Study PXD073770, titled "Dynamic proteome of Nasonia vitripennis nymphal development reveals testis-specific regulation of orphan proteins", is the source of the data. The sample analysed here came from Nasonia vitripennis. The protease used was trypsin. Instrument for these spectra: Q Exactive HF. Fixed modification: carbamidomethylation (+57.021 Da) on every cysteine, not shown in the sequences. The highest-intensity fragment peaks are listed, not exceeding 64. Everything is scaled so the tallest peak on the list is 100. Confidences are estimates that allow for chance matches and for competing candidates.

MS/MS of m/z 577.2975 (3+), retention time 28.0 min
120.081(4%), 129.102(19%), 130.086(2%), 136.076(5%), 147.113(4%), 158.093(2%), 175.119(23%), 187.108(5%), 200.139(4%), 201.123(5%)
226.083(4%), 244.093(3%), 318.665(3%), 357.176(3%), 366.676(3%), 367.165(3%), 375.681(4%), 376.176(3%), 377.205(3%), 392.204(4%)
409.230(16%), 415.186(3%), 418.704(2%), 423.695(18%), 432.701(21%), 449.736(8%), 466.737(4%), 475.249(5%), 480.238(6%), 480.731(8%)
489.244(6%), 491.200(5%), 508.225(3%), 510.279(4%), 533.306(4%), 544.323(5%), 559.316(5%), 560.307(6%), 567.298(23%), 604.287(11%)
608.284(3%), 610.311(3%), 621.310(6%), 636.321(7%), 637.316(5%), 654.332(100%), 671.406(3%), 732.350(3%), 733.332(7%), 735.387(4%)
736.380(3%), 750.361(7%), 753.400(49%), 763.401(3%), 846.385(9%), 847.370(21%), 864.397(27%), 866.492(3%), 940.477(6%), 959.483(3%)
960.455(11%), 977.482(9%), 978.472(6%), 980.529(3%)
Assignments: {"175.119": "y1", "409.230": "y3", "510.279": "y4", "567.298": "y5", "654.332": "y6", "753.400": "y7", "377.205": "y7(2+)", "866.492": "y8", "980.529": "y9", "508.225": "b4", "621.310": "b5", "750.361": "b6", "375.681": "b6(2+)", "864.397": "b7", "432.701": "b7(2+)", "977.482": "b8", "489.244": "b8(2+)", "158.093": "y1-NH3", "392.204": "y3-NH3", "636.321": "y6-H2O", "318.665": "y6-H2O(2+)", "735.387": "y7-H2O", "736.380": "y7-NH3", "376.176": "b3-H2O", "491.200": "b4-NH3", "604.287": "b5-NH3", "732.350": "b6-H2O", "733.332": "b6-NH3", "366.676": "b6-H2O(2+)", "367.165": "b6-NH3(2+)", "846.385": "b7-H2O", "847.370": "b7-NH3", "423.695": "b7-H2O(2+)", "960.455": "b8-NH3", "480.238": "b8-H2O(2+)", "480.731": "b8-NH3(2+)", "187.108": "VS internal", "226.083": "EN-H2O internal", "244.093": "EN internal", "357.176": "NIE internal"}
Putative IDs:
#1 QQHNIENIVSGTPHR (confidence 0.99)
Mods: none; Calculated mass: 1728.8656 Da; Precursor error: +2.9 ppm; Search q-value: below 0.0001; From protein: Laminin subunit beta-2 (100123956, A0A7M7H7N2); Position in protein: 127-141; Protein's organism: Nasonia vitripennis; Measured neutral mass: 1728.871 Da; Residues the ladder does not order: Q1-N4, P13-H14